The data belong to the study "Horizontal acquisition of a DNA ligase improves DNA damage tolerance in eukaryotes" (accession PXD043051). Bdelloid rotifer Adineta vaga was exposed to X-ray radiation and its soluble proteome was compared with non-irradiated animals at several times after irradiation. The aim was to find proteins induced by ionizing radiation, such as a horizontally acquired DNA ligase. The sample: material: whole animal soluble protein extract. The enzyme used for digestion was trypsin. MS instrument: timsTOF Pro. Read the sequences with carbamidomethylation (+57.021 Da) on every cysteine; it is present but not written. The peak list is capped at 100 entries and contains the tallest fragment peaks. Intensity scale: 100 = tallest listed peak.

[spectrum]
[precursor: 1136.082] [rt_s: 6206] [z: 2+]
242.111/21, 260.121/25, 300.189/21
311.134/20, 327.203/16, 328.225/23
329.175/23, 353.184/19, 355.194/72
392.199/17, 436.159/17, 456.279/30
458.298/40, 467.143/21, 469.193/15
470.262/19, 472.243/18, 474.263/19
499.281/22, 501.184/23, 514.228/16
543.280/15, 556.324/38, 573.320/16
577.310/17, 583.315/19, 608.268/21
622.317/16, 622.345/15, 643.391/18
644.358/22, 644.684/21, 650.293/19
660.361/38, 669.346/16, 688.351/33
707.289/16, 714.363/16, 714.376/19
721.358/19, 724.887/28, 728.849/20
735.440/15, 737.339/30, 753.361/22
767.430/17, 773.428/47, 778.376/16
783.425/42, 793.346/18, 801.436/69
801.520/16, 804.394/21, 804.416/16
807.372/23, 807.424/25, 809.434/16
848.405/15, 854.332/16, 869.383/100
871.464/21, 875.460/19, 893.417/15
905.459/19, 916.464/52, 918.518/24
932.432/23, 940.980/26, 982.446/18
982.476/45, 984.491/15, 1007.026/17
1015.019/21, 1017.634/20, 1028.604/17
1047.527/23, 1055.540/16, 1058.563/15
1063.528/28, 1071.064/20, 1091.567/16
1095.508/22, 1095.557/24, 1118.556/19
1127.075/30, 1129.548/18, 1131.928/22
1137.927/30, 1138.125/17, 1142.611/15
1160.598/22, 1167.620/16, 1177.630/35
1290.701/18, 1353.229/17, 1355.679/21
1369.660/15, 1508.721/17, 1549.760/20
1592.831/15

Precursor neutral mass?
The value is 2270.149 Da, the product of (m/z − 1.00728) and 2.

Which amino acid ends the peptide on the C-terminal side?
Lysine, symbol K.

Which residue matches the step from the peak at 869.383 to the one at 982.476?
The residue matching the gap of 113.093 is leucine or isoleucine (L/I), residue mass 113.084.

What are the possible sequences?
TGTILDSLDFILLNFSEMNK (99%)

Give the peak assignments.
242.111 b3-H2O, 260.121 b3, 328.225 internal TIL, 355.194 b4-H2O, 392.199 y3, 583.315 b6-H2O, 608.268 y5, 660.361 a7, 669.346 y11-H2O++, 688.351 b7, 737.339 y6-H2O, 783.425 b8-H2O, 801.436 b8, 869.383 y7, 916.464 b9, 940.980 y16-H2O++, 982.476 y8, 1063.528 b10, 1095.557 y9, 1127.075 prec-H2O++, 1355.679 y11